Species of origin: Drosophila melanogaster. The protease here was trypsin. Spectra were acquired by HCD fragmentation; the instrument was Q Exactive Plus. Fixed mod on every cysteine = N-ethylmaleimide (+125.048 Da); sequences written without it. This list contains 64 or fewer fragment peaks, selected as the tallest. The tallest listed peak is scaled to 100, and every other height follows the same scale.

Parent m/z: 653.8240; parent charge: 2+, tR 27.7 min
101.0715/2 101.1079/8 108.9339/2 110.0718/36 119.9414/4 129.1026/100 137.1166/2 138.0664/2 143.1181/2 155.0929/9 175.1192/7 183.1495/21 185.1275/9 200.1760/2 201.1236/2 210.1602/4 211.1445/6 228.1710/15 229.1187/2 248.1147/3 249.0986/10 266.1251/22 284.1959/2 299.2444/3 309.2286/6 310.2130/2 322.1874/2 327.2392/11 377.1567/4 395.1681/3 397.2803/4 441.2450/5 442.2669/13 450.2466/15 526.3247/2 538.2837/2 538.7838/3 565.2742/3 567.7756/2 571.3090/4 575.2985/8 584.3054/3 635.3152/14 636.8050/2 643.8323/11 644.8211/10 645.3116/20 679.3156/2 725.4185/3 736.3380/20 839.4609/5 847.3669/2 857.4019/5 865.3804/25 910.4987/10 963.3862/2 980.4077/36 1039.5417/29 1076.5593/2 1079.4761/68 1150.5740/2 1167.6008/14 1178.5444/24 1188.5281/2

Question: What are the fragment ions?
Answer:
ion	m/z
y1	175.1192
y2	322.1874
y3	450.2466
y4	565.2742
y5	679.3156
y6	736.3380
y7	865.3804
y8	980.4077
y9	1079.4761
y10	1178.5444
b2	228.1710
b3	327.2392
b4	442.2669
b5	571.3090
b8	857.4019
y7-H2O	847.3669
y8-NH3	963.3862
b2-H2O	210.1602
b2-NH3	211.1445
b3-H2O	309.2286
b3-NH3	310.2130
a1	101.1079
a2	200.1760
a3	299.2444
prec-H2O++	644.8211
prec-NH3++	645.3116
imm Q	101.0715

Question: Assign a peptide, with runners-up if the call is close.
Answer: KVVDEGNDQFR
How sure: 0.99
Not ruled out: none close

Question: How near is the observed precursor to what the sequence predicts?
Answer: With a calculated m/z of 653.8229, the error comes to +1.6 ppm.

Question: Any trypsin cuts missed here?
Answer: Missed cleavages: 1; C-terminal to K1.